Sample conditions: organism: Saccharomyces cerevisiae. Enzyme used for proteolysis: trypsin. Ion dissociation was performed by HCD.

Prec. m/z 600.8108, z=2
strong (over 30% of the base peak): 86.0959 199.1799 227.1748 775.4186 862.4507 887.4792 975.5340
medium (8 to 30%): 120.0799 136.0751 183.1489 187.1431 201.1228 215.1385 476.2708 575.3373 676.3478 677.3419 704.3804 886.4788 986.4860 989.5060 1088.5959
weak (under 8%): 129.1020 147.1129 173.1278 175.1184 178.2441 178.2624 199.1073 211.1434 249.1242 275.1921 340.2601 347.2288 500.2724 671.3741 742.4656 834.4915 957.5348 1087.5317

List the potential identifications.
1. ITFYEALSEK [0.99]

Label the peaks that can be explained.
86.0959 is imm L/I | 136.0751 is imm Y | 187.1431 is a2 | 986.4860 is y8 | 215.1385 is b2 | 120.0799 is imm F | 676.3478 is y6 | 476.2708 is y4 | 1087.5317 is y9 | 147.1129 is y1 | 129.1020 is y1-18
Likely co-fragmented peptide: LLLSAEVESLK, 2+, precursor 601.36. Ions: 227.1748 is b2 | 340.2601 is b3 | 347.2288 is y3 | 575.3373 is y5 | 704.3804 is y6 | 775.4186 is y7 | 862.4507 is y8 | 975.5340 is y9